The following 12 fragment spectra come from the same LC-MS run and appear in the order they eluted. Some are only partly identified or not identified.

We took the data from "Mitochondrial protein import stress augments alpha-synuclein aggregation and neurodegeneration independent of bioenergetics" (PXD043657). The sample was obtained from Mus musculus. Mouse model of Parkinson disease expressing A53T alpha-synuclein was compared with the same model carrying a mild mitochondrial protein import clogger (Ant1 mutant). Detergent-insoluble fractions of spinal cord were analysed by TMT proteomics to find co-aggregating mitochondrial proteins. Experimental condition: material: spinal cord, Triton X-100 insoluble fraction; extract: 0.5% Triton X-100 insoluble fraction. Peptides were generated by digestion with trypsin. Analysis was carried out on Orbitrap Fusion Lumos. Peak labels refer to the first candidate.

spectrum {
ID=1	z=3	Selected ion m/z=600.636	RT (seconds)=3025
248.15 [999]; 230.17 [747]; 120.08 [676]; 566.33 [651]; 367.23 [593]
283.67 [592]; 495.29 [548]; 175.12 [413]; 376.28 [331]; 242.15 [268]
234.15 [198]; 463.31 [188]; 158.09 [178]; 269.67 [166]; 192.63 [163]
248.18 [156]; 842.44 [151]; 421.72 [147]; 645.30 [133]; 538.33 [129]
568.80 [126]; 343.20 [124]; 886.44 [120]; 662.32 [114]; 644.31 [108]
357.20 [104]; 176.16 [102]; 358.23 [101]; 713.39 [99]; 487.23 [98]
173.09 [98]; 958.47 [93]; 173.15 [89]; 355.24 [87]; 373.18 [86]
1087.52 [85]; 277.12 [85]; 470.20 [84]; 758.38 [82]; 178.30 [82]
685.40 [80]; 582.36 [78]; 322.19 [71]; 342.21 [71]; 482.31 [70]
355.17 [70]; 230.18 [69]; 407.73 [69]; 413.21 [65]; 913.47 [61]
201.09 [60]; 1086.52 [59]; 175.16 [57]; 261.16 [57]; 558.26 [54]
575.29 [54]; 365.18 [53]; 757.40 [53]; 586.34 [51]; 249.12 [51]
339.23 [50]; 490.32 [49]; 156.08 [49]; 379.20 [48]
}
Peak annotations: no ion series assigned
Interpretation: none found
Observed mass: 1798.886 Da

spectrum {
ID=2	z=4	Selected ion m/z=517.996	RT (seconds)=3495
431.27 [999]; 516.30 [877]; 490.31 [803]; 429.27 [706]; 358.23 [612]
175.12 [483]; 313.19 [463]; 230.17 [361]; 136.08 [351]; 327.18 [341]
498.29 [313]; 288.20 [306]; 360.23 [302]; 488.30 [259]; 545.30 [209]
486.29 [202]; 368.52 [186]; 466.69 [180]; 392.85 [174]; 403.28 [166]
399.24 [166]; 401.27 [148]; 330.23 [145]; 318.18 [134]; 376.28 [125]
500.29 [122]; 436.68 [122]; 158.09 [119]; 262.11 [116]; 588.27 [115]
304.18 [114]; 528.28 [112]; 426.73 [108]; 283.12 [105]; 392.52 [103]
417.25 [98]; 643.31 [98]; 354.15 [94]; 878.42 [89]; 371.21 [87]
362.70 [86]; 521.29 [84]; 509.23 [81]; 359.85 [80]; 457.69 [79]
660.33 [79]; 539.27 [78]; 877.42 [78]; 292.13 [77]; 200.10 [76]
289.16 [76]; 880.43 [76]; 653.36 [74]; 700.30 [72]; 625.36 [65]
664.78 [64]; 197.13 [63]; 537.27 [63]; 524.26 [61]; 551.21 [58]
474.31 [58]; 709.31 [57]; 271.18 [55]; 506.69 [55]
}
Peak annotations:
516.30,b3
429.27,b2
358.23,b1
175.12,y1
313.19,AQL internal
230.17,cleaved tag
136.08,imm. Y
327.18,b4(2+)
498.29,b3-18
288.20,y2
488.30,a3
545.30,y4
399.24,y3-18
401.27,a2
330.23,a1
318.18,b4-18(2+)
158.09,y1-17
588.27,b9(2+)
528.28,y4-17
426.73,b6(2+)
417.25,y3
643.31,y5-17
362.70,b5(2+)
660.33,y5
200.10,AQ internal
653.36,b4
625.36,a4
664.78,y11-17(2+)
271.18,y2-17
Interpretation: [+229.1629]-QASHAQLGDAYDQEIR + a calcium ion in place of two protons (+37.947 Da) (site open) - 90%
Protein match: Neurofilament medium polypeptide (Nefm, P08553)
Observed mass: 2067.955 Da

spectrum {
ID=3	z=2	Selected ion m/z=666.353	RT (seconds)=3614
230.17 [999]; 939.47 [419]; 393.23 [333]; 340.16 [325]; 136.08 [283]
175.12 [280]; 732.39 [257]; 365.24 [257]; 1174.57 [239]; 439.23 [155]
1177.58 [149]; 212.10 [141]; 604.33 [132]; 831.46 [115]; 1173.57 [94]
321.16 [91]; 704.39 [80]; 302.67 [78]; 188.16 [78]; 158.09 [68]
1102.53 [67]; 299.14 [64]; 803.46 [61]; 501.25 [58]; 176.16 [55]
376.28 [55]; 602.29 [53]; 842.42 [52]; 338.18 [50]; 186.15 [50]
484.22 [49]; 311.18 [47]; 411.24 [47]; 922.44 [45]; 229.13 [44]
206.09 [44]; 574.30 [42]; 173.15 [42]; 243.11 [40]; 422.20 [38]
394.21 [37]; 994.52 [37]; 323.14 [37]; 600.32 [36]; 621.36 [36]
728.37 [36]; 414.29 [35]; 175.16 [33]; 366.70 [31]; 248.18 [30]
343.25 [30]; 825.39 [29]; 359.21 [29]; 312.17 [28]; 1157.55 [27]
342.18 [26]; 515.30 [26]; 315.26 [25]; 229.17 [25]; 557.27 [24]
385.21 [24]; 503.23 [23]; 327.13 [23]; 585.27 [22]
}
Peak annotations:
230.17,cleaved tag
939.47,y7
393.23,b1
340.16,PNQ internal
136.08,imm. Y
175.12,y1
732.39,b4
365.24,a1
439.23,PNQV internal
212.10,PN internal
604.33,b3
831.46,b5
321.16,y2-17
704.39,a4
158.09,y1-17
299.14,YY-28 internal
803.46,a5
501.25,y3
602.29,PNQVY internal
842.42,y6
338.18,y2
484.22,y3-17
922.44,y7-17
243.11,NQ internal
994.52,b6
600.32,y4
728.37,y5
825.39,y6-17
342.18,NQV internal
327.13,YY internal
Interpretation: [+229.1629]-YPNQVYYR - 99%
Calculated monoisotopic mass: 1330.6873 Da
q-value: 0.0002
Observed mass: 1330.691 Da

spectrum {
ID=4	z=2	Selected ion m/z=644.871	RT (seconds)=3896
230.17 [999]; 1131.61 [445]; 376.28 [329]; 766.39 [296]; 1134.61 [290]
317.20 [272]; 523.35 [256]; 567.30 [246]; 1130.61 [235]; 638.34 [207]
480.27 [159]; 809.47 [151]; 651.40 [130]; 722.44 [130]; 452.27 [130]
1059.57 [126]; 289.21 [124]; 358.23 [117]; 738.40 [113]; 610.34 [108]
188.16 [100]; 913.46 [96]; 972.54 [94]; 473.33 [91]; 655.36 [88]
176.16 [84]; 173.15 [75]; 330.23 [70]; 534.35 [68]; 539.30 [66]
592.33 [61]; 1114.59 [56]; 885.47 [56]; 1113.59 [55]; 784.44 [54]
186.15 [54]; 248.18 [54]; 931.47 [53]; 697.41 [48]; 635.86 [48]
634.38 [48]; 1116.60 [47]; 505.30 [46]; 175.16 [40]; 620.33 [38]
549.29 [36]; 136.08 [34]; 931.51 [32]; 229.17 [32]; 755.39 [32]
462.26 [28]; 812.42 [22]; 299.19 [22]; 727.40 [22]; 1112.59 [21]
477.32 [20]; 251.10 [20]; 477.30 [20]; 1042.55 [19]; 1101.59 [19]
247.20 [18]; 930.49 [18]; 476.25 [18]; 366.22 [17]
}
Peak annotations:
230.17,cleaved tag
376.28,y1
766.39,b5
523.35,y2
738.40,a5
913.46,b6
592.33,b3
885.47,a6
784.44,y5
931.47,y6
697.41,y4
635.86,prec-18(2+)
505.30,b2
477.30,a2
Interpretation: K[+229.1629]M[+15.9949]SSSFK[+229.1629] - 50%; alternatively [+229.1629]-KM[+15.9949]SSSFK[+229.1629] - 20%
The site of the modification is ambiguous.
Observed mass: 1287.727 Da

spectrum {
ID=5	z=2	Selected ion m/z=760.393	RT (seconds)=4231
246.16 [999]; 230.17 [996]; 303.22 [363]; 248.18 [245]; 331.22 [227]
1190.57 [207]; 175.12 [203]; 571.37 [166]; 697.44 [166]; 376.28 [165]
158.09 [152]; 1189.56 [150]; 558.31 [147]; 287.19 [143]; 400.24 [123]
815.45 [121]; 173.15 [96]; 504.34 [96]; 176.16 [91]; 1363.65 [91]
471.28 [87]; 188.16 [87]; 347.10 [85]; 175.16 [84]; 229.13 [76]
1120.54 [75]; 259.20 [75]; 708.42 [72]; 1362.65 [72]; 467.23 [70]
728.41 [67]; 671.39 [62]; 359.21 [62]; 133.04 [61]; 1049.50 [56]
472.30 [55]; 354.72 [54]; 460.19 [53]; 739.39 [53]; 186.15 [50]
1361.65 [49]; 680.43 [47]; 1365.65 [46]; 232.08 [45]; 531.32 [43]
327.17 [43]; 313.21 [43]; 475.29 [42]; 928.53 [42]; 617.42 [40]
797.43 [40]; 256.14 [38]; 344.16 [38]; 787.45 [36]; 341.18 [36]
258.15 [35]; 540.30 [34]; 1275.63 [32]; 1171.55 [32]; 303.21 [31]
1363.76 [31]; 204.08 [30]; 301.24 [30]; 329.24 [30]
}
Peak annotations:
246.16,y2
230.17,cleaved tag
303.22,a1
331.22,b1
1190.57,y12 iso1
175.12,y1
158.09,y1-17
1189.56,y12
558.31,b4
400.24,b2
815.45,b7
471.28,b3
347.10,C[+57.0215]AD internal
229.13,y2-17
1120.54,y11
728.41,b6
671.39,b5
133.04,imm. C(cam)
1049.50,y10
460.19,LC[+57.0215]AD internal
232.08,C[+57.0215]A internal
928.53,b8
797.43,b7-18
344.16,y3-17
787.45,a7
341.18,S[-18.0106]ASI internal
258.15,SIG internal
540.30,b4-18
1171.55,y12-18
204.08,C[+57.0215]A-28 internal
Interpretation: [+229.1629]-TS[-18.0106]ASIGSLC[+57.0215]ADAR - 90%
Calculated monoisotopic mass: 1518.7663 Da
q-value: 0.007
Protein match: Myelin proteolipid protein (Plp1, P60202)
Observed mass: 1518.771 Da

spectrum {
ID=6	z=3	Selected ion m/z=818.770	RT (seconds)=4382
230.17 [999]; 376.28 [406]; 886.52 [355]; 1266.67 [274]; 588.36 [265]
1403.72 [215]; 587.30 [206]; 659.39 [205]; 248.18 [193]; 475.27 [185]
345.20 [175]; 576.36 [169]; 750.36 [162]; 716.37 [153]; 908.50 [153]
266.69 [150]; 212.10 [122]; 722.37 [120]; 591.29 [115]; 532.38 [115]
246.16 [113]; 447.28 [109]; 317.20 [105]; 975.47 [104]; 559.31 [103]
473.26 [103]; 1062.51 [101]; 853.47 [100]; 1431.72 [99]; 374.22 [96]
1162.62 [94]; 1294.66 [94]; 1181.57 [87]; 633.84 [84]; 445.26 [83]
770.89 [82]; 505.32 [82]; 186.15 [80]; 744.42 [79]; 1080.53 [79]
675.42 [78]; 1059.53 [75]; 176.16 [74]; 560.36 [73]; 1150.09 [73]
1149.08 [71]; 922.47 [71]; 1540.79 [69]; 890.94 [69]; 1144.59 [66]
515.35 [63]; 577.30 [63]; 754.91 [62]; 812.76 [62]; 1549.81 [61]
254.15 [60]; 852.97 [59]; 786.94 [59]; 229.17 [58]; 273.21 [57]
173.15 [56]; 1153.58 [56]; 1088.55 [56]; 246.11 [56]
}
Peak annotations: no ion series assigned
Interpretation: unidentified
Observed mass: 2453.288 Da

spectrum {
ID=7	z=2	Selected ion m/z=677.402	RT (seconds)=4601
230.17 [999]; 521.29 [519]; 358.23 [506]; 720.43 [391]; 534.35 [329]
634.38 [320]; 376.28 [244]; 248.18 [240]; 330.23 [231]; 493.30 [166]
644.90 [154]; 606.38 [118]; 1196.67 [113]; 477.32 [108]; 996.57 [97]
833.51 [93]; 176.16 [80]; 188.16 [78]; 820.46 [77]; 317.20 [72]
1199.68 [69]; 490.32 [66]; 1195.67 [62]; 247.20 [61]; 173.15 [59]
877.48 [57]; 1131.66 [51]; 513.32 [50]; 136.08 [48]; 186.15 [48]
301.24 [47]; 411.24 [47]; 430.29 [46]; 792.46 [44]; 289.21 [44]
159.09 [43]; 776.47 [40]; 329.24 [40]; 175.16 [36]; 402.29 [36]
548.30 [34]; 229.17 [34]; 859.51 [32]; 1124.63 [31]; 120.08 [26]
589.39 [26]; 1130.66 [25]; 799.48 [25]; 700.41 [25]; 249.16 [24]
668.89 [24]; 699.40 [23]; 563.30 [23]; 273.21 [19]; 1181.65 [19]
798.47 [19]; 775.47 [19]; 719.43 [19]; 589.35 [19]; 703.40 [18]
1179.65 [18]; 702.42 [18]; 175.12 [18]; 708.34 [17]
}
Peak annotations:
230.17,cleaved tag
521.29,b2
358.23,b1
720.43,y4
534.35,y3
634.38,b3
376.28,y1
330.23,a1
493.30,a2
606.38,a3
477.32,y2
996.57,y6
833.51,y5
820.46,b4
877.48,b5
136.08,imm. Y
792.46,a4
159.09,imm. W
668.89,prec-17(2+)
703.40,y4-17
702.42,y4-18
Interpretation: [+229.1629]-QYIWGTK[+229.1629] - 99%
Calculated monoisotopic mass: 1352.7858 Da
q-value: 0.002
Protein match: Disintegrin and metalloproteinase domain-containing protein 23 (Adam23, Q9R1V7)
Observed mass: 1352.789 Da

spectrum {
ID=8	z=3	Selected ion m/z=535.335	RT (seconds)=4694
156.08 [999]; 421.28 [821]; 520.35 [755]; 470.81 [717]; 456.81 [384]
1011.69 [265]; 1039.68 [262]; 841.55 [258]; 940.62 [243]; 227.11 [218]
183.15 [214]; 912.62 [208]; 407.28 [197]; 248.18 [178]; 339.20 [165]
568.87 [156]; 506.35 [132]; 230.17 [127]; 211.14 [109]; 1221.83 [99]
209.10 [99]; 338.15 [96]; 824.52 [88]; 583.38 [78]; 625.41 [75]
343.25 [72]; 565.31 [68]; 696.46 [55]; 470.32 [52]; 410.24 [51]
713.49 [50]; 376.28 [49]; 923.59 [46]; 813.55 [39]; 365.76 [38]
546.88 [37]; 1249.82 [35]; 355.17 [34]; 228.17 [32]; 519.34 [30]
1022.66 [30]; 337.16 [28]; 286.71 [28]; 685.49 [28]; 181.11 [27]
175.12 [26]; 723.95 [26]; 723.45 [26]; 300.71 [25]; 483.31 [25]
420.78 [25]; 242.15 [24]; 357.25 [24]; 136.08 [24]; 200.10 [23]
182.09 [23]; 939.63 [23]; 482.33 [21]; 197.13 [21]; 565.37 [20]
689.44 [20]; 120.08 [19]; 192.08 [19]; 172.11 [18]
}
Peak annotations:
156.08,y1
421.28,b5(2+)
520.35,b7(2+)
470.81,b6(2+)
1011.69,a7
1039.68,b7
841.55,b5
940.62,b6
227.11,y2
183.15,PI-28 internal
912.62,a6
339.20,PIQ internal
568.87,b8(2+)
230.17,cleaved tag
211.14,PI internal
1221.83,a9
209.10,y2-18
338.15,y3-17
824.52,b5-17
583.38,b3-17
625.41,b9(2+)
565.31,y5
696.46,b4-17
410.24,PIQA internal
713.49,b4
923.59,b6-17
813.55,a5
1249.82,b9
355.17,y3
1022.66,b7-17
337.16,y3-18
685.49,a4
300.71,b3(2+)
242.15,IQ internal
357.25,b4(2+)
200.10,QA internal
482.33,b2-17
197.13,VP internal
689.44,b10(2+)
172.11,QA-28 internal
Interpretation: [+229.1629]-RLTIQVVPIQAH - 99%
Calculated monoisotopic mass: 1602.9773 Da
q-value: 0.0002
Protein match: Isoform 2 of Glial fibrillary acidic protein (Gfap, P03995-2)
Observed mass: 1602.983 Da

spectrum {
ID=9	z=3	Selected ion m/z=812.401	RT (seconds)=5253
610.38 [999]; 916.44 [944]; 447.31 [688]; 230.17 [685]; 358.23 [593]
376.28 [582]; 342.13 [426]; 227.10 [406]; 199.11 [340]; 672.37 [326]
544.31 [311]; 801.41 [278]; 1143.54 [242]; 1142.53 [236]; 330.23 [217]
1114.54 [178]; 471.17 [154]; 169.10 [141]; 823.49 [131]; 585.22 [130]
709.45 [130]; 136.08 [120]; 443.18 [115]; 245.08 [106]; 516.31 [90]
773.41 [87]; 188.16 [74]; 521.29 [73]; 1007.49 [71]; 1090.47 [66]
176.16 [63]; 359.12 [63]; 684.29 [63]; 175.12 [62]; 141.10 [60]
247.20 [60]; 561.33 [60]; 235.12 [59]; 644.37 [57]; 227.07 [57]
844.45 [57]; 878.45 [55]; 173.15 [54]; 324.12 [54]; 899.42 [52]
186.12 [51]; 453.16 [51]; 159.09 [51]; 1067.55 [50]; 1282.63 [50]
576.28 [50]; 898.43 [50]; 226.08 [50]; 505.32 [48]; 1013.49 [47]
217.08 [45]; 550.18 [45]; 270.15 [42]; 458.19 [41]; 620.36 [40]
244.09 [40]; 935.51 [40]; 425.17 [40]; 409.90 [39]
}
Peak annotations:
610.38,y3
916.44,b5
447.31,y2
230.17,cleaved tag
358.23,b1
376.28,y1
342.13,EDP internal
227.10,PE internal
199.11,PE-28 internal
672.37,b3
544.31,b2
801.41,b4
1143.54,b7 iso1
1142.53,b7
330.23,a1
1114.54,a7
471.17,EDPE internal
823.49,y5
585.22,PEDEN internal
709.45,y4
136.08,imm. Y
245.08,ED internal
516.31,a2
773.41,a4
359.12,DEN internal
684.29,PEDENV internal
644.37,a3
227.07,ED-18 internal
324.12,EDP-18 internal
899.42,b5-17
159.09,imm. W
1067.55,y7
898.43,b5-18
226.08,EN-18 internal
1013.49,b6
217.08,ED-28 internal
458.19,DENV internal
244.09,EN internal
935.51,y6-17
Interpretation: [+229.1629]-QWQEDPEPEDENVYAK[+229.1629] - 99%
Calculated monoisotopic mass: 2434.1694 Da
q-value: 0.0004
Protein match: NADH dehydrogenase [ubiquinone] 1 beta subcomplex subunit 11, mitochondrial (Ndufb11, O09111)
Observed mass: 2434.181 Da

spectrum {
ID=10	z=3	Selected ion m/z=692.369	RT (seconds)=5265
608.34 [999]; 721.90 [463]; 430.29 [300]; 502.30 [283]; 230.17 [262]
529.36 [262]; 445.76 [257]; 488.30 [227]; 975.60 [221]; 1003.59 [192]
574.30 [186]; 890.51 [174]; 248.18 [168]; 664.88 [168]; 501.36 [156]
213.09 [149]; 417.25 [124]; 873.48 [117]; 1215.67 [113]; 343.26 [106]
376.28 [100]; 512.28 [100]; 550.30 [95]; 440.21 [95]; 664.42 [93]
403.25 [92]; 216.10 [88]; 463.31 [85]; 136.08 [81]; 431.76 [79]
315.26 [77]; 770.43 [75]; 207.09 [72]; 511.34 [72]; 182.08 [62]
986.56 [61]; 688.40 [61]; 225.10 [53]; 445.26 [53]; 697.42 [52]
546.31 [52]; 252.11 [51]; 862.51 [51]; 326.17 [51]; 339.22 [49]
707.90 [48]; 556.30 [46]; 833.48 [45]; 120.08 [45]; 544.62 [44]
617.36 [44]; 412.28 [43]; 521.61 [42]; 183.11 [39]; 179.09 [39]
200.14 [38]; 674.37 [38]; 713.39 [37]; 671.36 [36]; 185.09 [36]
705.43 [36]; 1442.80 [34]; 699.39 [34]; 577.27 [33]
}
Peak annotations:
608.34,b9(2+)
721.90,b11(2+)
502.30,b7(2+)
230.17,cleaved tag
445.76,b6(2+)
975.60,a7
1003.59,b7
890.51,b6
664.88,b10(2+)
213.09,PD internal
417.25,b5(2+)
873.48,b6-17
1215.67,b9
440.21,PDLN internal
216.10,SQ internal
136.08,imm. Y
207.09,HS-18 internal
182.08,y1
986.56,b7-17
688.40,b4-17
225.10,HS internal
252.11,NH internal
862.51,a6
326.17,LPD internal
833.48,b5
120.08,imm. F
617.36,b3-17
713.39,b11-17(2+)
185.09,PD-28 internal
705.43,b4
1442.80,b11
577.27,PDLNH internal
Interpretation: [+229.1629]-RFTAQGLPDLNHSQVY - 99%
Calculated monoisotopic mass: 2074.0799 Da
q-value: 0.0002
Protein match: Regulator of nonsense transcripts 1 (Upf1, Q9EPU0)
Observed mass: 2074.085 Da

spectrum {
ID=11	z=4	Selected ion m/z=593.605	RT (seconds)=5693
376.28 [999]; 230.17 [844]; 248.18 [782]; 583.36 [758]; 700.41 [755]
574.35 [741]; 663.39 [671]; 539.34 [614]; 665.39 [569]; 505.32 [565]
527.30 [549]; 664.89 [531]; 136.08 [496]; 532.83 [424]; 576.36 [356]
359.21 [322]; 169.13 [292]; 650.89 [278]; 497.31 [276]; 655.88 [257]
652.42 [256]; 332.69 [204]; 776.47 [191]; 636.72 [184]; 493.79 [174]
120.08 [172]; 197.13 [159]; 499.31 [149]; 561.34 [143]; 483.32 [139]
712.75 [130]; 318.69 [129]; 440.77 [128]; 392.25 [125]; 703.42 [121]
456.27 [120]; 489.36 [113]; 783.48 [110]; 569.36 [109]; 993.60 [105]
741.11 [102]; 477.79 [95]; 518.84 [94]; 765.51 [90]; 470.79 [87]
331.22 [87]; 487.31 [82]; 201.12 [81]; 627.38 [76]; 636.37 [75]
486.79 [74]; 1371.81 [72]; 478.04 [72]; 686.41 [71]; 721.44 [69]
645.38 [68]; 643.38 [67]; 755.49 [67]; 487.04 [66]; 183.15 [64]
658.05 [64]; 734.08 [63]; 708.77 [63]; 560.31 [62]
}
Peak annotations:
376.28,y1
230.17,cleaved tag
583.36,b8(2+)
700.41,b10(2+)
574.35,b8-18(2+)
663.39,y4
665.39,b9(2+) iso1
505.32,y2
664.89,b9(2+)
136.08,imm. Y
532.83,b7(2+)
576.36,y3
169.13,PV-28 internal
497.31,b6(2+)
655.88,b9-18(2+)
776.47,y5
120.08,imm. F
197.13,PV internal
440.77,b5(2+)
392.25,b4(2+)
783.48,b4
487.31,y2-18
201.12,IS internal
645.38,y4-18
755.49,a4
Interpretation: [+229.1629]-RIHFPLATYAPVISAEK[+229.1629] - 99%
Calculated monoisotopic mass: 2370.3829 Da
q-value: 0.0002
Observed mass: 2370.391 Da

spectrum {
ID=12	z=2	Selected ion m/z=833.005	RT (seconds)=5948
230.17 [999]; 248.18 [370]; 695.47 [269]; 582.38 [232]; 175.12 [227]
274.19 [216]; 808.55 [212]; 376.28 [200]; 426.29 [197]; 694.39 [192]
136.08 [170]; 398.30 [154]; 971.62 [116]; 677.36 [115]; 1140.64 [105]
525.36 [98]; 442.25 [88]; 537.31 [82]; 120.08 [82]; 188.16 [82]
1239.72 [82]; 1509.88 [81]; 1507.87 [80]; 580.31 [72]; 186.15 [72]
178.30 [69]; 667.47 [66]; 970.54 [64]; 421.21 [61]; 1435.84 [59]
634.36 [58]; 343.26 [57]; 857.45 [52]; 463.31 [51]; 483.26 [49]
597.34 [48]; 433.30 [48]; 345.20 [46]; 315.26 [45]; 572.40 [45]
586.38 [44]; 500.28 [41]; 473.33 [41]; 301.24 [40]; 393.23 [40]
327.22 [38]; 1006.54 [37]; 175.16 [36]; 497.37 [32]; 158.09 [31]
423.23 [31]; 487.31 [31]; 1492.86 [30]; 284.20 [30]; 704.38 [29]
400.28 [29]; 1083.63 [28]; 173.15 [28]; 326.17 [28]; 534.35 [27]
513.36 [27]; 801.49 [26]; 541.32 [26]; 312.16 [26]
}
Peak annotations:
230.17,cleaved tag
695.47,b5
582.38,b4
175.12,y1
274.19,y2
808.55,b6
426.29,b2
694.39,y6
136.08,imm. Y
398.30,a2
971.62,b7
677.36,y6-17
1140.64,y10
525.36,b3
1239.72,y11
580.31,y5-17
667.47,a5
970.54,y8
421.21,PPPE internal
857.45,y7
483.26,y4-17
597.34,y5
500.28,y4
327.22,b1
497.37,a3
158.09,y1-17
423.23,PPEV internal
284.20,GII internal
1083.63,y9
326.17,PEV internal
Interpretation: [+229.1629]-PVVGIIYPPPEVR - 99%
Calculated monoisotopic mass: 1663.9864 Da
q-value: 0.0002
Observed mass: 1663.995 Da